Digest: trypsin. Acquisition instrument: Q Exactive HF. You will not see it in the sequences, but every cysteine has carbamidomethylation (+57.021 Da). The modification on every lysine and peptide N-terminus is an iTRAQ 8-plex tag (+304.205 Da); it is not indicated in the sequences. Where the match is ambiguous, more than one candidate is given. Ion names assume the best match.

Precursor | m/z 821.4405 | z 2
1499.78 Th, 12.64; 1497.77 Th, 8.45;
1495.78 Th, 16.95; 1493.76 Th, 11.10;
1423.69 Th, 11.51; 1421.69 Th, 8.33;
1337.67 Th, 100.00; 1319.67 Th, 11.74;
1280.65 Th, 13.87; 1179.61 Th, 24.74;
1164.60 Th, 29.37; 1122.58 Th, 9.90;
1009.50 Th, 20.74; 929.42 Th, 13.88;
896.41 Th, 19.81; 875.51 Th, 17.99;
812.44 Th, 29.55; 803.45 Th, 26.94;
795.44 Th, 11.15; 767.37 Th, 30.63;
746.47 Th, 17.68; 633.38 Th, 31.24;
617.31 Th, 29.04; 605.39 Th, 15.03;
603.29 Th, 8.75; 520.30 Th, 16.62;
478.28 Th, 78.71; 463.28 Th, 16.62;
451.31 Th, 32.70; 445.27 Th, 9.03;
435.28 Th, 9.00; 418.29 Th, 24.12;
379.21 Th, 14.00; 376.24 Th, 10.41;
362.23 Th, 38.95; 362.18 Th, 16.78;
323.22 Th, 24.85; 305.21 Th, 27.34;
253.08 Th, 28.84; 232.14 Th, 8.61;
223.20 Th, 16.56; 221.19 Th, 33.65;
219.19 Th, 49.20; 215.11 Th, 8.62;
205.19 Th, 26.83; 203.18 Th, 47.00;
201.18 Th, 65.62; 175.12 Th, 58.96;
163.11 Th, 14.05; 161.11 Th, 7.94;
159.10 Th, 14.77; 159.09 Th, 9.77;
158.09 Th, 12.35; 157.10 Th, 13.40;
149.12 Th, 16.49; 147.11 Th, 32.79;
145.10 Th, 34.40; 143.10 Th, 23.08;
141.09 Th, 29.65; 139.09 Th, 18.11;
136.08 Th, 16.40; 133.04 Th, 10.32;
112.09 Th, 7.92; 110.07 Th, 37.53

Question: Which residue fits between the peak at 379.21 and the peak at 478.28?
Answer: Here the gap is 99.07, a match for valine (V) with its residue mass of 99.07.

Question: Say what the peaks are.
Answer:
ion	m/z
y1 +R	175.12
y2 +G	232.14
y3 +F	379.21
y4 +V	478.28
y7 +SSD	767.37
y8 +E	896.41
y9 +I	1009.50
y10 +L	1122.58
y11 +G	1179.61
y12 +T	1280.65
b1 +G	362.23
b2 +T	463.28
b3 +G	520.30
b4 +L	633.38
b5 +I	746.47
b6 +E	875.51
b9 +SSD	1164.60
y1-NH3	158.09
y2-NH3	215.11
y3-NH3	362.18
b2-H2O	445.27
a2	435.28
a4	605.39
p-H2O(2+)	812.44
imm(R-NH3)	112.09

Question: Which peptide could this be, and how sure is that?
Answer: GTGLIESSDVFGR - 0.99

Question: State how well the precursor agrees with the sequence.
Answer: The mass error is -0.7 ppm, as the calculated m/z is 821.4411.

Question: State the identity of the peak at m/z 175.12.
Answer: The ion at m/z 175.12 is y1, corresponding to the last residue (R), charge 1+.

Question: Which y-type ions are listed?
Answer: y1, y2, y3, y4, y7, y8, y9, y10, y11 and y12.